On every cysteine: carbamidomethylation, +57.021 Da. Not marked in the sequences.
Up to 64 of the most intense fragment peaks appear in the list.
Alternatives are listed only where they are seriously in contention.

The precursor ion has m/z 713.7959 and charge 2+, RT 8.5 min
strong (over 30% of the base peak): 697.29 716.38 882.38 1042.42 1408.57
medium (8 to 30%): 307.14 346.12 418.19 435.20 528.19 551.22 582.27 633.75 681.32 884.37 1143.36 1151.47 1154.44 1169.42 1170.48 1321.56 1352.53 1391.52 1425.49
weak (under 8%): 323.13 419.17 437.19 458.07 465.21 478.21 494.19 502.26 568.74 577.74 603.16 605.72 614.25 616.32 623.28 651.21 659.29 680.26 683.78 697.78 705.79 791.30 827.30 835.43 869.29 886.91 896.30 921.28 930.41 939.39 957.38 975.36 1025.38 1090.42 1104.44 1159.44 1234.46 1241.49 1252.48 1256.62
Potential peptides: unidentified
Neutral mass: 1425.577 Da

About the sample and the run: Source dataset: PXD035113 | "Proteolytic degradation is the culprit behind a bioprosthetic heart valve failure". This one is from Homo sapiens. Leaflet tissue homogenised in T-PER with protease inhibitors, acetone precipitation, urea, DTT/iodoacetamide, trypsin digestion, C18 ZipTip desalting; nanoUHPLC C18 (Bruker Fifteen column), timsTOF Pro DDA-PASEF, positive mode. Digestion: trypsin.